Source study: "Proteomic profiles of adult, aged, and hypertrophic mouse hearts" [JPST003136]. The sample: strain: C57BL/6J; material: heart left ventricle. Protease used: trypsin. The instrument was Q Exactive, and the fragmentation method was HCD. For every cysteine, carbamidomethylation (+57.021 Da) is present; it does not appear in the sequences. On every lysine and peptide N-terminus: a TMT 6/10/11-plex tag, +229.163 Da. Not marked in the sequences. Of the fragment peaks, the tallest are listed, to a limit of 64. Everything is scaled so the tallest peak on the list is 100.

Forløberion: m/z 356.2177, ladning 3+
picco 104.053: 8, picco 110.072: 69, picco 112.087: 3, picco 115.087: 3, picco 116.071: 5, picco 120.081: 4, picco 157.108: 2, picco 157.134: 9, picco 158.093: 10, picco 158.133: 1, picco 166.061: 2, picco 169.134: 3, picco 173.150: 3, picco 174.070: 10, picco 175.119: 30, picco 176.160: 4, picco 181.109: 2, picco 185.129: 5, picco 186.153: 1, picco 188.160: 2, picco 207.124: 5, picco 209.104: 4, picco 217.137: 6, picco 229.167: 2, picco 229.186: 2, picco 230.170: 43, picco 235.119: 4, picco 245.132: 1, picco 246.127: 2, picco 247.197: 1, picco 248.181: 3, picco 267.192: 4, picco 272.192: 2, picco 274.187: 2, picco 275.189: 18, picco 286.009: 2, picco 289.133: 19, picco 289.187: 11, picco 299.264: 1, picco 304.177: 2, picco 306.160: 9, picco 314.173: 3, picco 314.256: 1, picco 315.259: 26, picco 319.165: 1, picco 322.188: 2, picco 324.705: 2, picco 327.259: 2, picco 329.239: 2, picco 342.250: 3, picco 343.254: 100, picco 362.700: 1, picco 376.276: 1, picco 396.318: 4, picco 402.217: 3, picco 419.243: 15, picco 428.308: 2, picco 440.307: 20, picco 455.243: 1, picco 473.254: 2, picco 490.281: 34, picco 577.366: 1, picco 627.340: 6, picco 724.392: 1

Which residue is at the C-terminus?
R, arginine.

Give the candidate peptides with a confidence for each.
LPHAIMR, firm

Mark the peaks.
mz,ion
104.053,M immonium
110.072,H immonium
112.087,R-NH3 immonium
157.108,y1-H2O
157.134,int AI-CO
158.093,y1-NH3
175.119,y1
181.109,int HA-CO
185.129,int AI
207.124,int PH-CO
209.104,int HA
217.137,int IM-CO
230.170,cleaved tag
235.119,int PH
245.132,int IM
289.133,y2-NH3
289.187,b3^2
306.160,y2
314.173,y5^2
315.259,a1
322.188,int HAI
324.705,b4^2
343.254,b1
362.700,y6^2
402.217,y3-NH3
419.243,y3
440.307,b2
473.254,y4-NH3
490.281,y4
577.366,b3
627.340,y5
724.392,y6

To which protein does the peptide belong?
Actin, alpha skeletal muscle (Acta1, P68134), residues 173 to 179 (other genes whose proteins hold it: 4).

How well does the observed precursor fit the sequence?
Taking 356.2179 as the calculated m/z, the error equals -0.7 ppm.

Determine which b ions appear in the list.
b1, b2, b3 and b4.